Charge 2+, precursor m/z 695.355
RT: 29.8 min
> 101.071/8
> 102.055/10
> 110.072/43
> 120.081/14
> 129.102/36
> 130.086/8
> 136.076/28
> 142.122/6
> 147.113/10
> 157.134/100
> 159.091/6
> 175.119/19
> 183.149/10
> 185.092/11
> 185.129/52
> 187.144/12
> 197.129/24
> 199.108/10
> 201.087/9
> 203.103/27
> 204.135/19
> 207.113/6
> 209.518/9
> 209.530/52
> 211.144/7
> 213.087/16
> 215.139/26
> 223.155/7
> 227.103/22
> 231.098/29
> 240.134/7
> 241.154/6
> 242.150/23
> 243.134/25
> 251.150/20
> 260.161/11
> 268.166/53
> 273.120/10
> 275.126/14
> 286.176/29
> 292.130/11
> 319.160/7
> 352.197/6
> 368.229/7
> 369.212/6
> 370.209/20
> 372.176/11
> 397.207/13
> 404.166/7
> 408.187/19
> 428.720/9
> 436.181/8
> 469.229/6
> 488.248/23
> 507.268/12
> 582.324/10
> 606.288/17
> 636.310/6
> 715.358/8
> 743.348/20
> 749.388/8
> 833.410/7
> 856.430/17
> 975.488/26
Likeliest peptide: ALTEPEIEHHLT
P(correct): 99%
Mods: none
Formula: C61H96N16O21
Theoretical neutral mass: 1388.6936 Da
Share of listed intensity explained: 44%
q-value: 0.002
Cleavage: one end was not made by the enzyme
Annotated peaks:
370.209 y3
507.268 y4
636.310 y5
749.388 y6
975.488 y8
488.248 y8^2
185.129 b2
286.176 b3
102.055 y1-H2O
215.139 y2-H2O
352.197 y3-H2O
268.166 b3-H2O
397.207 b4-H2O
157.134 a2
372.176 int EIE
404.166 int EHH
469.229 int EPEI
606.288 int PEIEH
743.348 int PEIEHH
110.072 imm H

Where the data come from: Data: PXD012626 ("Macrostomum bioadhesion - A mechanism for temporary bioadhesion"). Sampled organism(s): Macrostomum lignano. Protein cleavage by trypsin. Spectra were acquired by HCD fragmentation; the instrument was Q Exactive.